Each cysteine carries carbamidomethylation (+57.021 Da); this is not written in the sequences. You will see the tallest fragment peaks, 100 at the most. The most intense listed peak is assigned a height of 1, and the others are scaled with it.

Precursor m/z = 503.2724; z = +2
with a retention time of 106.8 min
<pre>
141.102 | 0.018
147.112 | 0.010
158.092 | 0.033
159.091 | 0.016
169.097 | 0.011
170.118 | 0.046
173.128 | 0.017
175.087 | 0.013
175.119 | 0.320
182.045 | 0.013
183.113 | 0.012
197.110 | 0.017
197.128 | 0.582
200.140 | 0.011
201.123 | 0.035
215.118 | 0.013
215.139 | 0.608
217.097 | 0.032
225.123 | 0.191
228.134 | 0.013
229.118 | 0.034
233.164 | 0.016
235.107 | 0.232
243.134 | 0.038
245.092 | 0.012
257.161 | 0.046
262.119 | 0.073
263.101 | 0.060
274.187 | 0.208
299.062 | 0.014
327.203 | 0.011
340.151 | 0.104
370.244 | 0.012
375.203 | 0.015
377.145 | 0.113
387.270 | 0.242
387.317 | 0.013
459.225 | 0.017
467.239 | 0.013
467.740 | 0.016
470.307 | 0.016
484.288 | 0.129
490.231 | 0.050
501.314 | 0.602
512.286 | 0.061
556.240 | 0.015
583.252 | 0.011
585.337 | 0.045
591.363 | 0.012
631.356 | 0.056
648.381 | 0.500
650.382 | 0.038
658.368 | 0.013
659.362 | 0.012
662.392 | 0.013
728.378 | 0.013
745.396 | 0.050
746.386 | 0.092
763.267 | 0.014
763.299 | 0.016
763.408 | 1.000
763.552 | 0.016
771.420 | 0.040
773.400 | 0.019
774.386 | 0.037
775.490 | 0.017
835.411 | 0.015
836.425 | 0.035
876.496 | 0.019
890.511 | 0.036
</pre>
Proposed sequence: EIDFNLVR - near certain, 99%
Formula: C45H72N12O14
Error: +1.1 ppm
Explained intensity: 78%
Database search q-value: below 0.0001
Protein: DNA topoisomerase 1 (topA, A0A1Z3NAT3)
Neutral mass: 1004.530 Da
Fragment annotation: 175.119 = y1 +R; 274.187 = y2 +V; 387.270 = y3 +L; 501.314 = y4 +N; 648.381 = y5 +F; 763.408 = y6 +D; 876.496 = y7 +I; 243.134 = b2 +EI; 158.092 = y1-NH3; 257.161 = y2-NH3; 370.244 = y3-NH3; 484.288 = y4-NH3; 631.356 = y5-NH3; 745.396 = y6-H2O; 746.386 = y6-NH3; 225.123 = b2-H2O; 340.151 = b3-H2O; 215.139 = a2; 200.140 = internal NL-CO; 201.123 = internal ID-CO; 228.134 = internal NL; 229.118 = internal ID; 235.107 = internal DF-CO; 262.119 = internal FN; 263.101 = internal DF; 327.203 = internal NLV; 375.203 = internal FNL; 377.145 = internal DFN; 490.231 = internal IDFN

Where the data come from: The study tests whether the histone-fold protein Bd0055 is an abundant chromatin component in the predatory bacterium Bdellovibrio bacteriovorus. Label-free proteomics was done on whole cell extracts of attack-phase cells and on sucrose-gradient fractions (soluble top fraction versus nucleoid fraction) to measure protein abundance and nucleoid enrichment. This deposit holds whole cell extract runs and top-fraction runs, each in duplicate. Recorded for this sample: organism: Bdellovibrio bacteriovorus; material: cells; extract: whole cell extract; method: Q Exactive, HCD, 120 min gradient. The protease used was trypsin. Dissociation method: HCD.